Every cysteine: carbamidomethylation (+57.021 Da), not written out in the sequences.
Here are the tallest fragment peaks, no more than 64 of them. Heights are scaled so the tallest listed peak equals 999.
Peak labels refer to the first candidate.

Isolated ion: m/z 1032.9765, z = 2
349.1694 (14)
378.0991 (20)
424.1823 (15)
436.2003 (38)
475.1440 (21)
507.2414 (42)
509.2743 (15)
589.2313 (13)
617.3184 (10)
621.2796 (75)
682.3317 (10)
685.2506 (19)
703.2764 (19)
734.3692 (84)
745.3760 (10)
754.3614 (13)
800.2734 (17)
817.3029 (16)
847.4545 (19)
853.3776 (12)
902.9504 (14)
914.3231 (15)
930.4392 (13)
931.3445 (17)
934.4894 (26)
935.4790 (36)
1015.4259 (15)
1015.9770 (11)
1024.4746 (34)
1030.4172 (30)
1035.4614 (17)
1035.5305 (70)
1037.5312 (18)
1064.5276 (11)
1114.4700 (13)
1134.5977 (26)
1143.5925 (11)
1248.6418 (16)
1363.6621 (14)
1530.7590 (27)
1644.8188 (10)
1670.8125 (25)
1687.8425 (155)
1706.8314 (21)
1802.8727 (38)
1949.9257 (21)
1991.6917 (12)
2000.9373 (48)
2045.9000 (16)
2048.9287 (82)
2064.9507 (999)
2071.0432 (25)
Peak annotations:
349.1694: y_3
436.2003: y_4
507.2414: y_5
621.2796: y_6
734.3692: y_7
847.4545: y_8
934.4894: y_9
1035.5305: y_10
1134.5977: y_11
1248.6418: y_12
1363.6621: y_13
682.3317: y_13^2
1687.8425: y_16
1802.8727: y_17
1949.9257: y_18
378.0991: b_3
475.1440: b_4
817.3029: b_7
931.3445: b_8
1030.4172: b_9
509.2743: y_10-18^2
1670.8125: y_16-17
685.2506: b_6-17
800.2734: b_7-17
914.3231: b_8-17
1024.4746: precursor-17^2
Peptide: N[Deamidated]M[Oxidation]DPLNDNVTSLLNASSDK
Chance of being right: 99%
Modified residues: deamidation on N1 and oxidation on M2
Calculated mass: 2063.9317 Da
Precursor mass error: +3.3 ppm
From protein: Myosin-11 (Myh11, O08638)
Protein's organism: Mus musculus
Observed mass: 2063.938 Da
Residues the ladder does not order: L5-N6, S17-K19

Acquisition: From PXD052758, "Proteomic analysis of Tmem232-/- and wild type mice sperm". The sample comes from Mus musculus. The proteins had been digested by trypsin. Mass spectrometer used: timsTOF Pro. The software merged each recognised isotope cluster into one peak at charge 1.